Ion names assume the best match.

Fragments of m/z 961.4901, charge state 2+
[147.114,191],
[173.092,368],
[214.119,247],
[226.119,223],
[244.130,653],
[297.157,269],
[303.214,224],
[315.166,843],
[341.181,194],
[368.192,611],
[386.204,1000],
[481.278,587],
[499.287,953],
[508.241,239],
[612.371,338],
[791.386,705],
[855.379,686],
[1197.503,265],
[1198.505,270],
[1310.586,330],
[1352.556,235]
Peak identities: {"147.114": "y1 +K", "508.241": "y4 +M[Oxidation]DV", "855.379": "y7 +PSY", "1197.503": "y10 +NNN", "1310.586": "y11 +L", "173.092": "b2 +TA", "244.130": "b3 +A", "315.166": "b4 +A", "386.204": "b5 +A", "499.287": "b6 +I", "612.371": "b7 +I", "226.119": "b3-H2O", "297.157": "b4-H2O", "368.192": "b5-H2O", "481.278": "b6-H2O", "214.119": "internal AAA", "1198.505": "y10 13C"}
Putative peptide: TAAAAIILNNNPSYM[Oxidation]DVK
Posterior probability: 0.99
Modified residues: oxidation on M15; Elemental formula: C83H136N22O28S; Precursor error: +2.1 ppm; Backbone bonds with an ion: 10 of 17; From protein: Microsomal triglyceride transfer protein large subunit (MTTP, P55157); Protein positions: 541-558; Measured neutral mass: 1920.966 Da

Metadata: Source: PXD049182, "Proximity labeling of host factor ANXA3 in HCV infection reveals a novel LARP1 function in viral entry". The study looks for host proteins near annexin A3 (ANXA3) in hepatitis C virus-infected hepatoma cells, using BioID2 proximity labeling with SILAC quantification. ANXA3-BioID2 or BioID2-only cells, HCV-infected or uninfected, were biotin-labeled. Sample details: organism: Homo sapiens; hepatitis C virus; strain: Huh7.5; material: cell lysate streptavidin pull-down; extract: biotinylated proteins, streptavidin enrichment, in-gel trypsin digest. Cleaved with trypsin. Fragment spectra were generated by HCD and measured on Q Exactive.